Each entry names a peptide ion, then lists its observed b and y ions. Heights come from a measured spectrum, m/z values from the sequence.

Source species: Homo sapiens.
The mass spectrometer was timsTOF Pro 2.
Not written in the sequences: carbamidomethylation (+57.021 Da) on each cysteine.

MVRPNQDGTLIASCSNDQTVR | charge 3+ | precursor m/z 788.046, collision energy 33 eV
375.235 | 100.0 y3
421.203 | 60.0 b7^2
449.714 | 45.9 b8^2
500.237 | 14.1 b9^2
503.294 | 11.8 y4
533.733 | 89.4 y9^2
556.779 | 69.4 b10^2
613.322 | 92.9 b11^2
618.321 | 60.0 y5
648.840 | 44.7 b12^2
692.356 | 25.9 b13^2
726.372 | 68.2 b6
732.363 | 12.9 y6
819.396 | 49.4 y7
841.398 | 76.5 b7
979.426 | 11.8 y8
994.452 | 40.0 b18^2
999.468 | 29.4 b9
1044.975 | 31.8 b19^2
1066.458 | 62.4 y9
1066.511 | 64.7 y19^2
1094.510 | 36.5 b20^2
1112.552 | 60.0 b10
1137.495 | 71.8 y10
1225.636 | 35.3 b11
1296.673 | 24.7 b12
1363.663 | 12.9 y12

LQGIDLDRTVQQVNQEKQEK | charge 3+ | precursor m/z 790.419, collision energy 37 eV
242.150 | 49.1 b2
276.155 | 48.2 y2
299.171 | 100.0 b3
404.214 | 58.1 y3
412.255 | 8.9 b4
501.764 | 46.4 y8^2
506.775 | 25.0 b9^2
527.282 | 54.4 b5
532.309 | 44.7 y4
556.309 | 33.0 b10^2
629.823 | 9.8 y10^2
661.352 | 48.2 y5
684.367 | 20.5 b12^2
733.902 | 49.1 b13^2
789.410 | 18.8 y6
865.445 | 52.7 y14^2
903.453 | 32.2 y7
921.987 | 25.9 y15^2
979.500 | 57.1 y16^2
1002.521 | 25.9 y8
1036.043 | 26.8 y17^2
1064.553 | 100.0 y18^2
1128.583 | 57.1 y19^2
1130.580 | 33.9 y9
1239.669 | 10.7 b11
1258.639 | 19.6 y10

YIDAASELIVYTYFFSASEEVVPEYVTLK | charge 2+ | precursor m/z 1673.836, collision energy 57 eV
361.245 | 100.0 y3
392.182 | 48.7 b3
460.313 | 31.6 y4
623.376 | 13.2 y5
849.472 | 69.7 y7
948.540 | 30.3 y8
976.499 | 69.7 b9
1047.609 | 32.9 y9
1075.567 | 13.2 b10
1176.651 | 76.3 y10
1339.678 | 13.2 b12
1392.726 | 32.9 y12
1550.795 | 30.3 y14
1649.810 | 17.1 b14
1697.863 | 14.5 y15

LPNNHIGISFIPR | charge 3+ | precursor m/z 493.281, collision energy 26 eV
272.172 | 21.0 y2
373.701 | 16.8 b7^2
385.256 | 66.5 y3
520.306 | 58.7 y9^2
532.324 | 14.7 y4
576.289 | 33.6 b5
577.327 | 60.8 y10^2
619.356 | 100.0 y5
634.349 | 42.0 y11^2
652.362 | 7.7 b12^2
682.875 | 89.5 y12^2
732.440 | 28.7 y6
746.394 | 18.2 b7
789.462 | 34.3 y7
902.546 | 32.9 y8
946.510 | 16.8 b9
1039.605 | 26.6 y9
1093.579 | 15.4 b10
1267.691 | 22.4 y11

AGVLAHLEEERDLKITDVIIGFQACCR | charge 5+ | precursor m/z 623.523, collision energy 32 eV
228.134 | 62.5 b3
335.150 | 20.8 y2
495.180 | 52.5 y3
506.229 | 69.2 y8^2
549.314 | 33.3 b6
566.217 | 70.0 y4
660.831 | 20.8 b12^2
662.398 | 44.2 b7
694.276 | 100.0 y5
781.420 | 20.0 b14^2
837.962 | 55.0 b15^2
898.366 | 9.2 y7
946.000 | 23.3 b17^2
1011.450 | 8.3 y8
1097.559 | 8.3 y18^2

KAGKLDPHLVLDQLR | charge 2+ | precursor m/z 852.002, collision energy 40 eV
288.203 | 26.7 y2
385.256 | 14.0 b4
416.262 | 32.0 y3
498.340 | 19.8 b5
531.289 | 32.6 y4
613.367 | 100.0 b6
644.373 | 28.5 y5
743.441 | 6.4 y6
856.525 | 18.0 y7
1059.631 | 21.5 b10
1090.637 | 41.9 y9
1172.715 | 5.8 b11
1205.664 | 13.4 y10
1287.742 | 15.1 b12
1318.748 | 7.0 y11
1503.864 | 12.8 y13
1528.885 | 6.4 b14
1574.901 | 20.9 y14

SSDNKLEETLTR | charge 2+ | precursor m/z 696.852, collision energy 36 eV
276.167 | 56.7 y2
389.251 | 72.9 y3
404.141 | 13.5 b4
490.298 | 58.1 y4
532.236 | 67.6 b5
619.341 | 40.6 y5
645.320 | 67.6 b6
748.384 | 100.0 y6
861.468 | 51.4 y7
989.563 | 14.9 y8
1103.605 | 33.8 y9

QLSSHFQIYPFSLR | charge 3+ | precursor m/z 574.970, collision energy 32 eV
375.235 | 29.8 y3
522.303 | 84.5 y4
552.777 | 60.7 b9^2
619.356 | 100.0 y5
654.348 | 39.3 y10^2
700.341 | 58.3 b6
782.420 | 71.4 y6
828.400 | 28.6 b7
895.504 | 16.7 y7
1023.562 | 58.3 y8
1170.631 | 11.9 y9

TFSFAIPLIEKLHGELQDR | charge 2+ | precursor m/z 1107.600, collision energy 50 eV
249.123 | 100.0 b2
336.155 | 43.6 b3
554.261 | 16.1 b5
660.331 | 32.3 y5
717.353 | 51.6 y6
854.411 | 51.6 y7
967.496 | 21.0 y8
1095.591 | 54.8 y9
1224.633 | 41.9 y10
1547.854 | 41.9 y13

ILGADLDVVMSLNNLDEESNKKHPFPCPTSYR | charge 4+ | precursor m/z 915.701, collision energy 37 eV
227.175 | 48.1 b2
355.234 | 57.4 b4
440.703 | 68.5 y7^2
470.261 | 98.1 b5
562.763 | 18.5 y9^2
583.345 | 24.1 b6
631.293 | 46.3 y10^2
698.372 | 100.0 b7
797.440 | 46.3 b8
816.409 | 88.9 y13^2
896.509 | 81.5 b9
988.968 | 64.8 y16^2
1027.467 | 40.7 y8
1046.481 | 20.4 y17^2
1124.519 | 40.7 y9
1217.066 | 62.9 y20^2
1261.578 | 74.1 y10
1268.639 | 20.4 b23^2
1273.608 | 20.4 y21^2
1317.124 | 46.3 y22^2
1382.645 | 20.4 y23^2
1390.700 | 40.7 b25^2
1432.179 | 22.2 y24^2

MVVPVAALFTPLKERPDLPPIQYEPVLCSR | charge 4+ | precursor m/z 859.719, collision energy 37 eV
231.116 | 42.6 b2
330.185 | 52.2 b3
366.197 | 34.8 y6^2
422.182 | 41.7 y3
535.266 | 39.1 y4
634.334 | 100.0 y5
729.874 | 68.7 y12^2
731.387 | 57.4 y6
781.464 | 19.1 b8
786.416 | 46.1 y13^2
860.429 | 44.3 y7
1023.493 | 20.0 y8
1038.090 | 19.1 b19^2
1143.158 | 18.3 b21^2
1151.551 | 21.7 y9
1204.144 | 20.9 y20^2
1207.187 | 8.7 b22^2
1254.668 | 38.3 y21^2
1264.635 | 9.6 y10
1328.202 | 20.9 y22^2
1384.744 | 9.6 y23^2
1505.315 | 22.6 y26^2